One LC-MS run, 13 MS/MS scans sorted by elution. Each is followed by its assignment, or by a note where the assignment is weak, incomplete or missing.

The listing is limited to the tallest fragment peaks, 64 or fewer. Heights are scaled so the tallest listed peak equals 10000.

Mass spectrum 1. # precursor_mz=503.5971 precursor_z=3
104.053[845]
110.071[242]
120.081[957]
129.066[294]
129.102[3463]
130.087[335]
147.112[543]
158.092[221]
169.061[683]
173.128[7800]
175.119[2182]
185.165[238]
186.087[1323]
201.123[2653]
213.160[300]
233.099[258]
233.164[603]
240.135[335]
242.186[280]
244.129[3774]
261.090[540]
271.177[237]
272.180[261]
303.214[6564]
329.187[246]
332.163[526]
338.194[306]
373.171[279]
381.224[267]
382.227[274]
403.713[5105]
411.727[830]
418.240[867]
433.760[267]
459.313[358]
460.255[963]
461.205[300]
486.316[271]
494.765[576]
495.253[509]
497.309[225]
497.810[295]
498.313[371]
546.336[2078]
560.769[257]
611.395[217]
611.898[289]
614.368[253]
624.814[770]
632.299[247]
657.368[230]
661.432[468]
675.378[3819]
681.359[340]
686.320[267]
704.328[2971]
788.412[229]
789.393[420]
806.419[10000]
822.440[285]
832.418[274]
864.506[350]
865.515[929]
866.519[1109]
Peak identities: 147.112 is y1, 560.769 is y9++, 624.814 is y10++, 681.359 is y11++, 632.299 is b10++, 129.102 is y1-H2O, 130.087 is y1-NH3, 233.164 is a2, 120.081 is immonium F
Call: FLKAC(pam)QEKDEVK
Confidence: speculative

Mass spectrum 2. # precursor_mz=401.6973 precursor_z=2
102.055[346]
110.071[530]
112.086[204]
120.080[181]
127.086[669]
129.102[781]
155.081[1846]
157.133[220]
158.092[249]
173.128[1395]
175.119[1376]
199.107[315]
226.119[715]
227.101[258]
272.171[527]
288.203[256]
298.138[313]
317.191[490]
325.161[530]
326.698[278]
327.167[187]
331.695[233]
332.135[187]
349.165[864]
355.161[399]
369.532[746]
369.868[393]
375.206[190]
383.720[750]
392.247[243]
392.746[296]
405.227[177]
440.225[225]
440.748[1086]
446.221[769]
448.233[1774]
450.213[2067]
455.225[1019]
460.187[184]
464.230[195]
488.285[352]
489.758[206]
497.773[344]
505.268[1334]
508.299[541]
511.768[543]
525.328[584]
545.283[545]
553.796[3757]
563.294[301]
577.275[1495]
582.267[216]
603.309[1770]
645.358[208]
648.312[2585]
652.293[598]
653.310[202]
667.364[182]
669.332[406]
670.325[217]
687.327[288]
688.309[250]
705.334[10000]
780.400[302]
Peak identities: 175.119 is y1, 317.191 is y3, 448.233 is y4, 577.275 is y5, 648.312 is y6, 705.334 is y7, 155.081 is b2, 226.119 is b3, 355.161 is b4, 158.092 is y1-NH3, 687.327 is y7-H2O, 688.309 is y7-NH3, 127.086 is a2, 327.167 is a4, 102.055 is immonium E, 112.086 is immonium R-NH3
Call: PGAEMAAR
Confidence: firm

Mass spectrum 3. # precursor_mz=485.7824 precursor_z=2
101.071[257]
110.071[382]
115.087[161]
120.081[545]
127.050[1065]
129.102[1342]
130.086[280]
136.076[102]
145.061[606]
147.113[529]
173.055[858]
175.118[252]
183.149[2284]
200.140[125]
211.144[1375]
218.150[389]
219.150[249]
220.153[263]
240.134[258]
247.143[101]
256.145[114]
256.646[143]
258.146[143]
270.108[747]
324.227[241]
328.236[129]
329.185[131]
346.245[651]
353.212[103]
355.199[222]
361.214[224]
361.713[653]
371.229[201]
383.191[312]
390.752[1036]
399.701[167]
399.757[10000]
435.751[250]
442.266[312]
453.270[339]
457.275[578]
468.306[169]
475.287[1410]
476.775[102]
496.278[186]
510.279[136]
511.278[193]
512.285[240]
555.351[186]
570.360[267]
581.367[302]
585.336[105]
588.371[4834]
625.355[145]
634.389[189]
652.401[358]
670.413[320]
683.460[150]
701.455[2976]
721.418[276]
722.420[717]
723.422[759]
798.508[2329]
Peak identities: 147.113 is y1, 218.150 is y2, 346.245 is y3, 475.287 is y4, 588.371 is y5, 701.455 is y6, 798.508 is y7, 399.757 is y7++, 457.275 is y8++, 173.055 is b2, 270.108 is b3, 383.191 is b4, 496.278 is b5, 129.102 is y1-H2O, 130.086 is y1-NH3, 200.140 is y2-H2O, 328.236 is y3-H2O, 570.360 is y5-H2O, 390.752 is y7-H2O++, 145.061 is a2, 355.199 is a4, 476.775 is precursor-H2O++, 183.149 is int. PL-CO, 211.144 is int. PL, 240.134 is int. EK-H2O, 258.146 is int. EK, 324.227 is int. PLL, 371.229 is int. LEK, 442.266 is int. LEKA, 453.270 is int. PLLE, 581.367 is int. PLLEK, 652.401 is int. PLLEKA
Call: GDPLLEKAK
Confidence: firm

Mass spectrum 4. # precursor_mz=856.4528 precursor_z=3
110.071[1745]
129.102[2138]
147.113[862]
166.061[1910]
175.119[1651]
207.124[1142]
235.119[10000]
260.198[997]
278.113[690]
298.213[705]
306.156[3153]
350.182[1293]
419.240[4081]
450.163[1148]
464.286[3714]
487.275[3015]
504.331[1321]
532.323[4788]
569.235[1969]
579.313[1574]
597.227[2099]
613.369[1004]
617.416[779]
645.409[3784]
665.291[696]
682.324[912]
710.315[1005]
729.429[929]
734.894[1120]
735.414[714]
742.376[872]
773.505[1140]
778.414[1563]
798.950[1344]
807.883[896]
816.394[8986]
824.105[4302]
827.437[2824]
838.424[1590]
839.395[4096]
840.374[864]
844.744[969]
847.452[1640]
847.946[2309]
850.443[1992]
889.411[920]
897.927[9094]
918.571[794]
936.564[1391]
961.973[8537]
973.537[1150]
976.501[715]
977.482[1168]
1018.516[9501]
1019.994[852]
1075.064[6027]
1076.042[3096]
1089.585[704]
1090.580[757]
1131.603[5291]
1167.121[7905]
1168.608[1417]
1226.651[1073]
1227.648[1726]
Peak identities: 175.119 is y1, 973.537 is y8, 487.275 is y8++, 816.394 is y14++, 897.927 is y15++, 961.973 is y16++, 1018.516 is y17++, 1075.064 is y18++, 1131.603 is y19++, 1167.121 is y20++, 778.414 is y20+++, 824.105 is y21+++, 235.119 is b2, 306.156 is b3, 419.240 is b4, 532.323 is b5, 645.409 is b6, 773.505 is b7, 936.564 is b8, 807.883 is y14-NH3++, 889.411 is y15-NH3++, 1226.651 is y21-H2O++, 207.124 is a2, 504.331 is a5, 617.416 is a6, 850.443 is precursor-H2O+++, 298.213 is int. ALL, 110.071 is immonium H
Call: PHALLLKYPGTNC(pam)DVETERALR
Confidence: speculative

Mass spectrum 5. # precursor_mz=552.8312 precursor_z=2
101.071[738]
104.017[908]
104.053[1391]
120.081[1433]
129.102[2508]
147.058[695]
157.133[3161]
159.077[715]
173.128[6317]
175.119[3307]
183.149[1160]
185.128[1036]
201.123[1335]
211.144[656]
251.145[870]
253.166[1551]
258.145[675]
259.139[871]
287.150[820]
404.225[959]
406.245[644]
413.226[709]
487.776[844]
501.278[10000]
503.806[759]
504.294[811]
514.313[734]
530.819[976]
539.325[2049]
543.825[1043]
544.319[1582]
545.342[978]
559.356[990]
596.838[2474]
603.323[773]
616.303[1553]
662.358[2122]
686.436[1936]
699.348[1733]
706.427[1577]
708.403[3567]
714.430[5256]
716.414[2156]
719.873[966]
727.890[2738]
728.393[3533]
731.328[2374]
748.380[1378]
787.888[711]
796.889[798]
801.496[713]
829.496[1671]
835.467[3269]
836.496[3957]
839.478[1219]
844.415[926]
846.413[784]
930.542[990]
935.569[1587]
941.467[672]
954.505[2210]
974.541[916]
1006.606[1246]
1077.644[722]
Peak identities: 175.119 is y1, 559.356 is y5, 706.427 is y6, 835.467 is y7, 603.323 is b5, 716.414 is b6, 829.496 is b7, 930.542 is b8, 259.139 is y2-NH3, 974.541 is y8-NH3, 487.776 is y8-NH3++, 253.166 is b2-NH3, 406.245 is b7-H2O++, 801.496 is a7, 543.825 is precursor-H2O++, 544.319 is precursor-NH3++, 120.081 is immonium F
Call: LREFGLLTR
Confidence: firm

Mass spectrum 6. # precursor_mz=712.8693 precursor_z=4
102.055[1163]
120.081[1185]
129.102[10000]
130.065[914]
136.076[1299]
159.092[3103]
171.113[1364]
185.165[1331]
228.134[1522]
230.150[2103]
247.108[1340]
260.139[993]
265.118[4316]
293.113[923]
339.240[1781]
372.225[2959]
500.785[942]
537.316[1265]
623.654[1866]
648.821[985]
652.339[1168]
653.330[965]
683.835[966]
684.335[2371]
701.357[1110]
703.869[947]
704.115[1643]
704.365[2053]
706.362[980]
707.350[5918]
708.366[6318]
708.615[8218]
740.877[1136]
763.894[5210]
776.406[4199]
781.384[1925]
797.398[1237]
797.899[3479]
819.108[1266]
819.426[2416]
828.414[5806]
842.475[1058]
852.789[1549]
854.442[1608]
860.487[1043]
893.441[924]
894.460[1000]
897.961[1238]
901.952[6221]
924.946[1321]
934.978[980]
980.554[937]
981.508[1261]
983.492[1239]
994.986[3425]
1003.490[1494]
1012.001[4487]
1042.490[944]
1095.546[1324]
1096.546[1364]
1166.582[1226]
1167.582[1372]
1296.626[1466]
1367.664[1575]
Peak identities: 372.225 is y3, 707.350 is y11++, 763.894 is y12++, 828.414 is y13++, 901.952 is y14++, 994.986 is y15++, 706.362 is y16+++, 776.406 is y18+++, 819.108 is y19+++, 852.789 is y20+++, 293.113 is b2, 860.487 is b7, 129.102 is y1-H2O, 893.441 is y14-NH3++, 842.475 is b7-H2O, 653.330 is b10-NH3++, 102.055 is a1, 265.118 is a2, 708.366 is precursor-H2O++++, 708.615 is precursor-NH3++++, 171.113 is int. IG, 230.150 is int. TK, 339.240 is int. KPL, 120.081 is immonium F, 136.076 is immonium Y, 159.092 is immonium W
Call: EYTKPLKWFEIGSC(pam)FRYEKPQK
Confidence: speculative

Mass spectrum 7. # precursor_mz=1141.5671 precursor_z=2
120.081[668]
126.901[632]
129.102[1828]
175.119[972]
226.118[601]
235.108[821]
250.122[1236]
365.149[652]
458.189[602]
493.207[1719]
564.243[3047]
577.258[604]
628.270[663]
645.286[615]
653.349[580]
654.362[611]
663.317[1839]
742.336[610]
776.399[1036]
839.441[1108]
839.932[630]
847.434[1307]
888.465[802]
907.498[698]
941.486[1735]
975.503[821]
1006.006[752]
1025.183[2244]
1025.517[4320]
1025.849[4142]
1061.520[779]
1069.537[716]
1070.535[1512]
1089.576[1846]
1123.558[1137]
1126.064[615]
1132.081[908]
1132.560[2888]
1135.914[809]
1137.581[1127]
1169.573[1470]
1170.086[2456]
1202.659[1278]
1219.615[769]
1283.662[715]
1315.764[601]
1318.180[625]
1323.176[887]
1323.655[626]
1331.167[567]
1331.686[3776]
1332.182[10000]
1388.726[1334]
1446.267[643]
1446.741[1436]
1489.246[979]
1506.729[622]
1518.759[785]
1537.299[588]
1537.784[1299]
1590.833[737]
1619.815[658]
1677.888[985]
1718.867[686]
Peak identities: 250.122 is y2, 365.149 is y3, 493.207 is y5, 564.243 is y6, 663.317 is y7, 776.399 is y8, 847.434 is y9, 1089.576 is y11, 1202.659 is y12, 1315.764 is y13, 1590.833 is y15, 1677.888 is y16, 839.441 is y16++, 941.486 is y18++, 1006.006 is y19++, 1070.535 is y20++, 458.189 is b5, 1506.729 is b14, 1619.815 is b15, 1718.867 is b16, 129.102 is y1-H2O, 1061.520 is y20-H2O++, 1132.560 is precursor-H2O++, 120.081 is immonium F
Call: AAEEGFSTC(pam)LINKALVAGADCK
Confidence: fair

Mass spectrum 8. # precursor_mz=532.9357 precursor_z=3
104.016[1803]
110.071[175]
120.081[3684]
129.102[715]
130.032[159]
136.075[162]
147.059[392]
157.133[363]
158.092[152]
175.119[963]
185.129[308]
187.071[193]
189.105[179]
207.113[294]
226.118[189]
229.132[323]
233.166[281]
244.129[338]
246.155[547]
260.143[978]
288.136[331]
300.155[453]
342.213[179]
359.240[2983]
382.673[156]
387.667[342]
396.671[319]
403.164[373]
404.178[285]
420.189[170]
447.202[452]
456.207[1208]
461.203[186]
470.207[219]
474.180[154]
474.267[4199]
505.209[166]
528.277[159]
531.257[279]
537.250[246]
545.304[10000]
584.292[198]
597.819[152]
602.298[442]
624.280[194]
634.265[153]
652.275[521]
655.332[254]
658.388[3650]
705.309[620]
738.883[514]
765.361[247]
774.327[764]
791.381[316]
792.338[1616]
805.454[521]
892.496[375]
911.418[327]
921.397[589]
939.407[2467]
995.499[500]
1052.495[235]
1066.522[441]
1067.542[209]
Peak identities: 175.119 is y1, 246.155 is y2, 359.240 is y3, 474.267 is y4, 545.304 is y5, 658.388 is y6, 805.454 is y7, 892.496 is y8, 995.499 is y9, 597.819 is y11++, 655.332 is y12++, 288.136 is b2, 403.164 is b3, 531.257 is b4, 602.298 is b5, 705.309 is b6, 792.338 is b7, 396.671 is b7++, 939.407 is b8, 470.207 is b8++, 1052.495 is b9, 158.092 is y1-NH3, 229.132 is y2-NH3, 342.213 is y3-NH3, 528.277 is y5-NH3, 584.292 is b5-H2O, 774.327 is b7-H2O, 387.667 is b7-H2O++, 921.397 is b8-H2O, 461.203 is b8-H2O++, 147.059 is a1, 260.143 is a2, 157.133 is int. LA-CO, 185.129 is int. LA, 187.071 is int. AD, 244.129 is int. DK, 300.155 is int. LAD, 120.081 is immonium F
Call: C(pam)LDKACSFLADLAR
Confidence: fair

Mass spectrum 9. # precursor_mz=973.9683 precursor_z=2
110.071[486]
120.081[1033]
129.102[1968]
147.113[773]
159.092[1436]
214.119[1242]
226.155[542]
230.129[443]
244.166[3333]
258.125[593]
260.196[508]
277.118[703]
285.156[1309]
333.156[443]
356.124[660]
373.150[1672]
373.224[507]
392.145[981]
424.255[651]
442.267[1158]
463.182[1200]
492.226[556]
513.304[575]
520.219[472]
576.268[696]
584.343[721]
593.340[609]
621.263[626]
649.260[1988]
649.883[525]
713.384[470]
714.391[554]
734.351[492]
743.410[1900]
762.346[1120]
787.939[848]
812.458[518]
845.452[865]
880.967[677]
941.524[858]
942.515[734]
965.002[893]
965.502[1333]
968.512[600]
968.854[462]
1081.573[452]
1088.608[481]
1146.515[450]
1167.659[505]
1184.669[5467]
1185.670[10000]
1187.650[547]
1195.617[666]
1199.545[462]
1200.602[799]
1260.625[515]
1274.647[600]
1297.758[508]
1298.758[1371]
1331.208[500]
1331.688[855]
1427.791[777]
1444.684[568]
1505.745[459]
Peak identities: 1146.515 is y11, 1444.684 is y14, 214.119 is b2, 285.156 is b3, 1200.602 is b12, 120.081 is immonium F, 159.092 is immonium W
Call: VNAFANALARGDWDEAGVA
Confidence: fair

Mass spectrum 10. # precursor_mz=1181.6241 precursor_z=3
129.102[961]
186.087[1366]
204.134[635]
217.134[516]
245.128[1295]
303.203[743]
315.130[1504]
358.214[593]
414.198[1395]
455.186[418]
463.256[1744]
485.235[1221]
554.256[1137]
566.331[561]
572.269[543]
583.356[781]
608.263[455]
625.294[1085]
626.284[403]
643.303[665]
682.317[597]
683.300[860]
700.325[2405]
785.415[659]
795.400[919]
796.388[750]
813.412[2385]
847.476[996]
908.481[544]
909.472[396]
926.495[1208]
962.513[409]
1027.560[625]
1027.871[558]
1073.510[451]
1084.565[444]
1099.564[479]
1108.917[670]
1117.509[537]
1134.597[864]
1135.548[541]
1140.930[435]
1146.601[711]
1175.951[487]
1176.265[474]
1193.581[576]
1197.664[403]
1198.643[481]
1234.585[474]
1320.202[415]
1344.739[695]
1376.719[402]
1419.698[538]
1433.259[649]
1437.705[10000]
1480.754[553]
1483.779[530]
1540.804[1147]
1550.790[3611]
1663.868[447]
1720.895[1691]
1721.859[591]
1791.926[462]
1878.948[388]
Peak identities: 463.256 is y4, 1480.754 is y27++, 583.356 is b5, 1197.664 is b11, 1344.739 is b12, 1376.719 is b25++, 1433.259 is b26++, 1483.779 is b27++, 1540.804 is b28++, 566.331 is b5-NH3, 1175.951 is precursor-NH3+++
Call: KVLNQPATTMIFPGHGPYTNVKN(deam)ELLTNPFIS
Confidence: tentative
Could also be: KVLNQPATTMIFPGHGPYTN(deam)VKNELLTNPFIS [speculative]
Localization is not certain.

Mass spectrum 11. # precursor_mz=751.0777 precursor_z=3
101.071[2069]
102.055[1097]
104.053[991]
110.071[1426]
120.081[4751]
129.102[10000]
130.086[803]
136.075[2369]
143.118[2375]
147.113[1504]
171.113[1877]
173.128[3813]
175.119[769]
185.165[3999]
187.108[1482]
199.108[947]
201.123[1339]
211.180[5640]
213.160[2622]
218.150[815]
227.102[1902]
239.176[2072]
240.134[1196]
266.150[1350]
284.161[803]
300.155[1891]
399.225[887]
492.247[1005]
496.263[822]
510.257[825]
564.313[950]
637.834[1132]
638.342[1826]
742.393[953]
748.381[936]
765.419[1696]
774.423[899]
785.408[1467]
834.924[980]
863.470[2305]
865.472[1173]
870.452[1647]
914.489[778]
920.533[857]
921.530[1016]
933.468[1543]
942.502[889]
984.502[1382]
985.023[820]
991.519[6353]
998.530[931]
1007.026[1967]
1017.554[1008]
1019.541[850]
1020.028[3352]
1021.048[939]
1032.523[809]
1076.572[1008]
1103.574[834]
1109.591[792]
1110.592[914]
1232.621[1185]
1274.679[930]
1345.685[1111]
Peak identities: 147.113 is y1, 218.150 is y2, 933.468 is y9, 1032.523 is y10, 1103.574 is y11, 1232.621 is y12, 1345.685 is y13, 863.470 is y17++, 942.502 is y19++, 1007.026 is y20++, 239.176 is b2, 1017.554 is b20++, 129.102 is y1-H2O, 130.086 is y1-NH3, 201.123 is y2-NH3, 998.530 is y20-NH3++, 211.180 is a2, 300.155 is int. EAV, 102.055 is immonium E
Call: (+26)-LVEGTPAVILEAVSKDEANAAK
Confidence: speculative

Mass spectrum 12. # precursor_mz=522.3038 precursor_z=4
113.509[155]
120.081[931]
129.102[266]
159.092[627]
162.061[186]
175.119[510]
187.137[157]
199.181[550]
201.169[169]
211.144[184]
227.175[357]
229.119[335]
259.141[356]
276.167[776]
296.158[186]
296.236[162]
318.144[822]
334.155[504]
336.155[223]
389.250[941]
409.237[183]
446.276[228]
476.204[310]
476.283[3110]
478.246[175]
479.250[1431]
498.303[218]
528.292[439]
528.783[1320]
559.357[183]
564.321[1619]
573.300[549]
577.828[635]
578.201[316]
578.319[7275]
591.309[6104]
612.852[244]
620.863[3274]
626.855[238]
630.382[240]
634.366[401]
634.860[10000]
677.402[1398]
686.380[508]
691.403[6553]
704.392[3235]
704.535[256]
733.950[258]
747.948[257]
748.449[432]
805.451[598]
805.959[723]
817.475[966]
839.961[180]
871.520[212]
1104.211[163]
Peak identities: 175.119 is y1, 276.167 is y2, 389.250 is y3, 476.283 is y4, 591.309 is y5, 296.158 is y5++, 704.392 is y6, 817.475 is y7, 498.303 is b4, 479.250 is b8++, 528.783 is b9++, 578.319 is b10++, 634.860 is b11++, 691.403 is b12++, 747.948 is b13++, 805.451 is b14++, 259.141 is y2-NH3, 573.300 is y5-H2O, 686.380 is y6-H2O, 839.961 is b15-H2O++, 199.181 is int. IL-CO, 227.175 is int. IL, 229.119 is int. VE, 748.449 is b13++ 13C, 805.959 is b14++ 13C
Call: RLVEMGRDVVILLDSLTR at M+1
Confidence: firm

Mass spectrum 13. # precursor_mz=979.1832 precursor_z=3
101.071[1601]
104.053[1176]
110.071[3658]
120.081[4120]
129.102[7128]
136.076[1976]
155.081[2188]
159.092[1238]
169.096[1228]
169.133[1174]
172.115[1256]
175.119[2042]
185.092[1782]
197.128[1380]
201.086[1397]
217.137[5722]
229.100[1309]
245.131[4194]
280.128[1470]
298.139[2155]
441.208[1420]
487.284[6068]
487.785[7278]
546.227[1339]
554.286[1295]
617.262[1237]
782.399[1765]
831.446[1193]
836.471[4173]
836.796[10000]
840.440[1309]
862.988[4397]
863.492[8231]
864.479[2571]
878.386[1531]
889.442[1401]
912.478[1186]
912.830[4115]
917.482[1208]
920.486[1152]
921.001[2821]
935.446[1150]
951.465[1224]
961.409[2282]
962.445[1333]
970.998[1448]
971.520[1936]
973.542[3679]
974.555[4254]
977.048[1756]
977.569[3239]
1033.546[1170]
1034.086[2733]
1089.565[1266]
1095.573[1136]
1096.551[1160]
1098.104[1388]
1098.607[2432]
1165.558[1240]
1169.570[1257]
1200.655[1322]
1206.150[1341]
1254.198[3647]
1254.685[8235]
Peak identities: 175.119 is y1, 973.542 is y8, 487.284 is y8++, 862.988 is y15++, 920.486 is y16++, 977.048 is y17++, 1098.104 is y19++, 1254.198 is y22++, 201.086 is b2, 298.139 is b3, 1096.551 is b10, 280.128 is b3-H2O, 101.071 is immonium Q, 104.053 is immonium M, 120.081 is immonium F, 487.785 is y8++ 13C, 863.492 is y15++ 13C, 1098.607 is y19++ 13C
Call: EAPMPSQQ(deam)LLDPVVLDLDPRDFAVIR
Confidence: fair

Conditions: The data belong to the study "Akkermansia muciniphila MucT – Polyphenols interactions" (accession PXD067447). Derived from Akkermansia muciniphila ATCC BAA-835. Experimental condition: strain: MucT (ATCC BAA-835); material: cells; medium: basal medium; treatment: vehicle control; time: 21 h. Digest: trypsin. MS instrument: Orbitrap Exploris 480 | fragmentation: HCD.